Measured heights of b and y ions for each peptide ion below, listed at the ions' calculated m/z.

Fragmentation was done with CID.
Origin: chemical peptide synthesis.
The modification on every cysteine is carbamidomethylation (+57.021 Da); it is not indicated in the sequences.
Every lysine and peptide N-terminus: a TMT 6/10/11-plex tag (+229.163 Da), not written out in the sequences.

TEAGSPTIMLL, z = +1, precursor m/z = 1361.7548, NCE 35
460.260 26 b(2)
531.298 25 b(3)
588.319 28 b(4)
675.351 100 b(5)
687.411 5 y(6)
772.404 4 b(6)
831.464 2 y(8)
873.452 46 b(7)
902.502 2 y(9)
986.536 74 b(8)
1031.544 4 y(10)
1117.576 81 b(9)
1230.660 49 b(10)

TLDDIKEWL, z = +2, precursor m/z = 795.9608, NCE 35
331.218 9 b(1)
444.302 7 b(2)
559.329 75 b(3)
572.853 29 b(6)^2
637.374 100 b(7)^2
674.356 96 b(4)
730.414 63 b(8)^2
804.482 18 y(4)
917.566 83 y(5)
1032.593 71 y(6)
1144.698 2 b(6)
1147.620 18 y(7)
1260.704 17 y(8)
1273.740 2 b(7)

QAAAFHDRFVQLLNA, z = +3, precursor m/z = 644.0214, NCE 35
204.098 3 y(2)
428.237 3 b(6)^2
558.325 5 y(5)
563.801 5 b(8)^2
571.340 33 b(4)
686.870 28 b(10)^2
718.409 3 b(5)
751.399 47 y(13)^2
807.441 83 b(12)^2
855.467 3 b(6)
863.983 100 b(13)^2

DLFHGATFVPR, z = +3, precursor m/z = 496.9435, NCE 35
175.119 2 y(1)
272.172 6 y(2)
345.197 14 b(1)
371.708 86 b(4)^2
400.219 84 b(5)^2
435.737 57 b(6)^2
442.741 41 y(8)^2
458.281 11 b(2)
486.261 19 b(7)^2
518.309 32 y(4)
559.795 8 b(8)^2
572.817 14 y(10)^2
605.350 100 b(3)
609.329 6 b(9)^2
619.356 60 y(5)
690.393 28 y(6)
742.409 5 b(4)
747.415 94 y(7)
884.474 2 y(8)

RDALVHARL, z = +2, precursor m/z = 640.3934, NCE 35
288.203 2 y(2)
343.213 2 b(4)^2
359.240 2 y(3)
386.271 16 b(1)
392.748 1 b(5)^2
447.761 3 y(8)^2
461.277 13 b(6)^2
496.299 13 y(4)
501.298 28 b(2)
572.335 2 b(3)
574.846 100 b(8)^2
595.367 8 y(5)
685.419 3 b(4)
708.452 3 y(6)
779.489 43 y(7)
784.488 7 b(5)
894.516 32 y(8)
921.547 6 b(6)
992.584 5 b(7)